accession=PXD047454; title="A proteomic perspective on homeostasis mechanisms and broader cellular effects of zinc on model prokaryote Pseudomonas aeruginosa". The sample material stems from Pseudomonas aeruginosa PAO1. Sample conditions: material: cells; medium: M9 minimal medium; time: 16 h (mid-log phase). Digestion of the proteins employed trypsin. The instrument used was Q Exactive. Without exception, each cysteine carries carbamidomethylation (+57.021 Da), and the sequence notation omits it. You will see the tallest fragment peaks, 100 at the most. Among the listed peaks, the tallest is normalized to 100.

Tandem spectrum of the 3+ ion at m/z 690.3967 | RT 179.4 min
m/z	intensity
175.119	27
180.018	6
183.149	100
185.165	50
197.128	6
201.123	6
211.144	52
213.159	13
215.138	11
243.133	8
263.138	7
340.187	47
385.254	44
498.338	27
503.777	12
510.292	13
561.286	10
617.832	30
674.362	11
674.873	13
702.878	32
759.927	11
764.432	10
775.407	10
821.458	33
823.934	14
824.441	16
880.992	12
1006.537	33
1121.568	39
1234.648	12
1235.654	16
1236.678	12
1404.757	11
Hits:
  VIPLELGLLDGQGHELPLR - 99%
Chemical formula: C94H157N25O27
Error: +0.1 ppm
Matched intensity: 89%
Backbone bonds with an ion: 12 of 18
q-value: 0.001
Taxon: Pseudomonas aeruginosa
Ions assigned:
mz,ion
175.119,y1
183.149,internal IP-CO
185.165,a2
211.144,internal IP
213.159,b2
215.138,internal LE-CO
243.133,internal LE
340.187,internal PLE
385.254,y3
498.338,y4
503.777,y9++
510.292,internal PLELG
561.286,y10++
617.832,y11++
674.362,y12++
702.878,y13++
764.432,y6
821.458,y7
823.934,y15++
824.441,y15++ isotope
1006.537,y9
1121.568,y10
1234.648,y11
1235.654,y11 isotope
1404.757,y13